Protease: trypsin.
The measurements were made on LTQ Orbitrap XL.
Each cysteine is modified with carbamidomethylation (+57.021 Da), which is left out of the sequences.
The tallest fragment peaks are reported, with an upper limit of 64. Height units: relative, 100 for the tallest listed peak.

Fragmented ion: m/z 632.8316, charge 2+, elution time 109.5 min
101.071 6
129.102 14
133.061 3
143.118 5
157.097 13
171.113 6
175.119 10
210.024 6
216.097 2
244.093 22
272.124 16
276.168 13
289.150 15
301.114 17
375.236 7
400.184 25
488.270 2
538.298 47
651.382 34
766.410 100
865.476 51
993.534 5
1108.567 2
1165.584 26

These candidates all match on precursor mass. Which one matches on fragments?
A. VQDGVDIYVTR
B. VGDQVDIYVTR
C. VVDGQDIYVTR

B. Matched b and y ions per candidate: 9 for A, 13 for B and 7 for C.

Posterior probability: 99%
Fragment annotation: y1 +R 175.119; y2 +T 276.168; y3 +V 375.236; y4 +Y 538.298; y5 +I 651.382; y6 +D 766.410; y7 +V 865.476; y8 +Q 993.534; y9 +D 1108.567; y10 +G 1165.584; b2 +VG 157.097; b3 +D 272.124; b4 +Q 400.184; y8-H2O^2 488.270; a2 129.102; internal-DQ-CO 216.097; internal-DQ 244.093; internal-GDQ 301.114; immonium Q 101.071